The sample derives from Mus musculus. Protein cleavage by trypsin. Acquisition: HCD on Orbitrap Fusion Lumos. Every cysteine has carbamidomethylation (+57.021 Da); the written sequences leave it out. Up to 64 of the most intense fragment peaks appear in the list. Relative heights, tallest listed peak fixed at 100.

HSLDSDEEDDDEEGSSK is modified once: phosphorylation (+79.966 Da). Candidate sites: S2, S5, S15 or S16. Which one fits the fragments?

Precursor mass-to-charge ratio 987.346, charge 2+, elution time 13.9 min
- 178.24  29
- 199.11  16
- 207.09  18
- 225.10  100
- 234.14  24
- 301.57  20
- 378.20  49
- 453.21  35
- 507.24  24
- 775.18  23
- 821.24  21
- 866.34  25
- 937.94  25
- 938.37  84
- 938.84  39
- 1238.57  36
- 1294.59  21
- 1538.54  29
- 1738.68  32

The modified site is S5, giving HSLDS(+79.97)DEEDDDEEGSSK. When tested against b(2)+ at 225.10 and b(4)+ at 453.21, the placement at S5 holds and the placement at S2 does not. A modification at S5 accounts for y(4)+ at 378.20, y(5)+ at 507.24 and y(8)+ at 866.34, whereas one at S15 does not. The fragment evidence, y(4)+ at 378.20, y(5)+ at 507.24 and y(8)+ at 866.34, agrees with S5 but not with S16.

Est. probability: 99%
Ion assignments: 234.14: y(2)+ +SK | 378.20: y(4)+ +GS | 507.24: y(5)+ +E | 866.34: y(8)+ +DDE | 225.10: b(2)+ +HS | 453.21: b(4)+ +LD | 1538.54: y(14)-H3PO4+ | 207.09: b(2)-H2O+